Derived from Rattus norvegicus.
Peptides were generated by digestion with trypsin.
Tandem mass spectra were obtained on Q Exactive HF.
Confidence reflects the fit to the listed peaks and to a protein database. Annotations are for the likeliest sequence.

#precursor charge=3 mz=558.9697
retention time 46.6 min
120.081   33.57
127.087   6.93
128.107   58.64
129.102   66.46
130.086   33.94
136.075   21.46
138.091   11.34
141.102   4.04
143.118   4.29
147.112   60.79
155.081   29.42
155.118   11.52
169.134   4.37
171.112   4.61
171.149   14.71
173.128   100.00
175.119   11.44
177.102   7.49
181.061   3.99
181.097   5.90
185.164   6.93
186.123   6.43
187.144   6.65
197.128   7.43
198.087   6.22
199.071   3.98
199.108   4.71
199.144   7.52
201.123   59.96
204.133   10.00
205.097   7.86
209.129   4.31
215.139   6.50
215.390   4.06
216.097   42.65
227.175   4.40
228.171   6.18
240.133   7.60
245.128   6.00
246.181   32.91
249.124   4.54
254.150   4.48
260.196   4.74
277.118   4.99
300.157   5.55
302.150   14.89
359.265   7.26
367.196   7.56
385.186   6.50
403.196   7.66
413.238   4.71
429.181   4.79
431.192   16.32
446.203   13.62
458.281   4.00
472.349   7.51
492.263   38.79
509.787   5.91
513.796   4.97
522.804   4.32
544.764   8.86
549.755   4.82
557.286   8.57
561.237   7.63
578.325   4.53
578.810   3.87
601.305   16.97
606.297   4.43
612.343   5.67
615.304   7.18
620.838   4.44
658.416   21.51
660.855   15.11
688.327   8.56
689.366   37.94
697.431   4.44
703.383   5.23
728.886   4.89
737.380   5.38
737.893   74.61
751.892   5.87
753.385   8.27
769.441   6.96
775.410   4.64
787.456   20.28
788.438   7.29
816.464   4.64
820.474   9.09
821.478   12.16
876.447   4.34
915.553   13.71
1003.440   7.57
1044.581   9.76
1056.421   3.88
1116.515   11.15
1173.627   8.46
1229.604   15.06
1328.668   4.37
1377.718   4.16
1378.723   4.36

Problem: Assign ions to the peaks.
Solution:
y1 147.112
y2 246.181
y3 359.265
y4 472.349
y6 658.416
y7 787.456
y8 915.553
y8²⁺ 458.281
y9²⁺ 522.804
y10 1173.627
y11²⁺ 660.855
y12 1377.718
y12²⁺ 689.366
y13²⁺ 737.893
y13³⁺ 492.263
b2 201.123
y1-H2O 129.102
y1-NH3 130.086
y2-H2O 228.171
y7-H2O 769.441
y9-H2O²⁺ 513.796
y10-NH3²⁺ 578.810
y13-H2O²⁺ 728.886
a2 173.128
internal-PG-CO 127.087
internal-PG 155.081
internal-TP-CO 171.112
internal-GF-CO 177.102
internal-TP-H2O 181.097
internal-TP 199.108
internal-GF 205.097
internal-LL 227.175
internal-FE-CO 249.124
internal-FE 277.118
internal-GEL 300.157
internal-PGF 302.150
internal-TPGF 403.196
internal-GELL 413.238
internal-PGFE 431.192
internal-PGFEEK 688.327
imm F 120.081
y12+i 1378.723

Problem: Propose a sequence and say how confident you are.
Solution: VTPGFEEKEGELLVK
Probability: 99%